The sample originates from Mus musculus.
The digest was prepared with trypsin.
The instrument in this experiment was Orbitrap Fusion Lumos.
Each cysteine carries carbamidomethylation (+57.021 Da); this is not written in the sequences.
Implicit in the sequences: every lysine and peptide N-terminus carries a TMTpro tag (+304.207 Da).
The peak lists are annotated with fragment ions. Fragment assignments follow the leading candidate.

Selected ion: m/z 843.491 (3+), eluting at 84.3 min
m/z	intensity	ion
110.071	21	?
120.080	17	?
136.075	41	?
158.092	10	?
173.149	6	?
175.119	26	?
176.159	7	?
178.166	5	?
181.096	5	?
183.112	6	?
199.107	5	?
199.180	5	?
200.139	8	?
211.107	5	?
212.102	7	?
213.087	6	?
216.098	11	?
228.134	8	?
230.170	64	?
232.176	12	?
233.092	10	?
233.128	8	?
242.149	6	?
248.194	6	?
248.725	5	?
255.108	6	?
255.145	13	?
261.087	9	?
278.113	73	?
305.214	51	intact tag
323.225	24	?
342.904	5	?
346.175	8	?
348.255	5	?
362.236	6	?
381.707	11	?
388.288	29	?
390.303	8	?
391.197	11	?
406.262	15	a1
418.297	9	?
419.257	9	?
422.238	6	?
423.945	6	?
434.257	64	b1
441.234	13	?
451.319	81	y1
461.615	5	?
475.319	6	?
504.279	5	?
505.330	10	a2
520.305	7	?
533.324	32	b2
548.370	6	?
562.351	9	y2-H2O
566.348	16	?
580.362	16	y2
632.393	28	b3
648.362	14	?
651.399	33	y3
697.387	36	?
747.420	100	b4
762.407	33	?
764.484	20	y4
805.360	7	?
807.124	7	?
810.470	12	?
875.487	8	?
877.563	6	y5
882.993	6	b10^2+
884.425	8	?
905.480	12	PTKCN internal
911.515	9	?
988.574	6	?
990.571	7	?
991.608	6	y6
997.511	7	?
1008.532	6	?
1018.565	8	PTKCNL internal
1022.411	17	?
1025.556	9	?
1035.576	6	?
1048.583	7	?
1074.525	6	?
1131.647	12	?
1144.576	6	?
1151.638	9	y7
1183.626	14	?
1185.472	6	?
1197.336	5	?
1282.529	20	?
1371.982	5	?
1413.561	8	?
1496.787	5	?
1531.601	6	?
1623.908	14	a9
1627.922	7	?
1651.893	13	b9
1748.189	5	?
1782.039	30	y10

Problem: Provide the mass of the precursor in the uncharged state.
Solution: The expression (m/z − 1.00728) × 3 evaluates to 2527.451 Da.

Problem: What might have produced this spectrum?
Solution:
#1 EVVDPTKCNLLAEK (99%)